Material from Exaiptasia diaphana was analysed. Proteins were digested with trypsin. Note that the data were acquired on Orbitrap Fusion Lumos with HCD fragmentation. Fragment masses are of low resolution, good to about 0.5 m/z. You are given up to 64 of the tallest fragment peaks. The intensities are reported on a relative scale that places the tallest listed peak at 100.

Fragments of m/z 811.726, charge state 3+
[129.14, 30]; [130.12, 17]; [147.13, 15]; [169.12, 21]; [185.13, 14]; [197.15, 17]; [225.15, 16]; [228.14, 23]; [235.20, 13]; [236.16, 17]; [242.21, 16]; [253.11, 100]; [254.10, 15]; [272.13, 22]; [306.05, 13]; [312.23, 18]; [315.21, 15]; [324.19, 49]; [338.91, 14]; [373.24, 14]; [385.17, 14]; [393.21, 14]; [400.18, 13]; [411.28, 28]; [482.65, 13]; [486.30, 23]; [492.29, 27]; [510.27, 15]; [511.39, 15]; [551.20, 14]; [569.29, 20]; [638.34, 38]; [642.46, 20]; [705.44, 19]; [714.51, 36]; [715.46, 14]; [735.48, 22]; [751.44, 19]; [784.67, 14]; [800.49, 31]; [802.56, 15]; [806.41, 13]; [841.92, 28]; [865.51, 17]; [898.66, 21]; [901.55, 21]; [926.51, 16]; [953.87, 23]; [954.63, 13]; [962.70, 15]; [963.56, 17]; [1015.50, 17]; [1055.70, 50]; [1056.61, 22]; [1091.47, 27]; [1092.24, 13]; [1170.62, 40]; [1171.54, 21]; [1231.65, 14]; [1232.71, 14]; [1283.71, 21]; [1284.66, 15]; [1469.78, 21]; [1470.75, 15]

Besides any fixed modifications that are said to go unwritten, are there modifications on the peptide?
No, there is none to report.

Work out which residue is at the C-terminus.
The residue is lysine (K).

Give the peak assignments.
* 129.14 = y1-H2O+
* 147.13 = y1+
* 225.15 = a2+
* 235.20 = b2-H2O+
* 253.11 = b2+
* 324.19 = b3+
* 393.21 = b4-H2O+
* 411.28 = b4+
* 492.29 = b5-H2O+
* 510.27 = b5+
* 511.39 = b10++
* 638.34 = b6+
* 642.46 = y12++ or y18+++
* 735.48 = y14++
* 751.44 = b7+
* 841.92 = y16++
* 865.51 = b8+
* 898.66 = y17++
* 926.51 = y9+
* 962.70 = y18++
* 1055.70 = y20++ or y10+
* 1170.62 = y11+
* 1171.54 = y11+ iso1
* 1283.71 = y12+
* 1284.66 = y12+ iso1
* 1469.78 = y14+
* 1470.75 = y14+ iso1

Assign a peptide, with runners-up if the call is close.
DHASVQINVGEIDESGRFTGSSK
P(correct): 99%
Alternative assignments: -

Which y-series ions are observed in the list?
y1, y9, y11, y12, y14, y16, y17 and y18.